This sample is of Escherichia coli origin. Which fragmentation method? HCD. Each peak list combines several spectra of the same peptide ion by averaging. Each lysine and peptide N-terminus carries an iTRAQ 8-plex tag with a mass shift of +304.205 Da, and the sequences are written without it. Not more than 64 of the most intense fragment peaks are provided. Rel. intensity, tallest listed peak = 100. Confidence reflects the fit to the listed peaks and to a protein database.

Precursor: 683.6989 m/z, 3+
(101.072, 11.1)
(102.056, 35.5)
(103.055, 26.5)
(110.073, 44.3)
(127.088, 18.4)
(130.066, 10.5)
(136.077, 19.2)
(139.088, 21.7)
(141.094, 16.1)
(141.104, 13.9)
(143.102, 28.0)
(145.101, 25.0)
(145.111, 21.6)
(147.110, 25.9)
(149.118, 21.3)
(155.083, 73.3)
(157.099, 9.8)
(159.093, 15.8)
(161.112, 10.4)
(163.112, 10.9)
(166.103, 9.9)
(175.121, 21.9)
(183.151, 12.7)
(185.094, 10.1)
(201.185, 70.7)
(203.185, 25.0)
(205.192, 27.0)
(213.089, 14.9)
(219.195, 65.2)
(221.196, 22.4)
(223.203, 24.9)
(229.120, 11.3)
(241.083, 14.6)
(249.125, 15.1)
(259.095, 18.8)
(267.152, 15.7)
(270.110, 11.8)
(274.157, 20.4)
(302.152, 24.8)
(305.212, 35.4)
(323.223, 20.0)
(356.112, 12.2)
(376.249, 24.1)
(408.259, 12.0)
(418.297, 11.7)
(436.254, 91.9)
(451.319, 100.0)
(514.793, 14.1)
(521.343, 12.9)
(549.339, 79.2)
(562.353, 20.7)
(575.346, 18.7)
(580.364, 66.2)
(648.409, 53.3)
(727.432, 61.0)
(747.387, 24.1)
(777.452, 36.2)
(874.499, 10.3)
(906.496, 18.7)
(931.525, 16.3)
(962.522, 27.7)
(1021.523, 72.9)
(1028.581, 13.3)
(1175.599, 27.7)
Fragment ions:
y1+ +K: 451.319
y2+ +E: 580.364
y3+ +F: 727.432
y4+ +F: 874.499
y5+ +G: 931.525
y6+ +P: 1028.581
y6++: 514.793
b1+ +M: 436.254
b2+ +L: 549.339
b3+ +V: 648.409
b4+ +E: 777.452
b5+ +E: 906.496
b6+ +D: 1021.523
b8+ +PG: 1175.599
y2-H2O+: 562.353
a1+: 408.259
a2+: 521.343
int. DPG: 270.110
int. PGF: 302.152
immonium E: 102.056
tag ion: 305.212
Likeliest peptide: MLVEEDPGFFEK
Confidence in the match: high, 99%
Molecular formula: C80[13C]14H145N19[15N]2O27S
Share of listed intensity explained: 46%
Order not shown by the fragments: none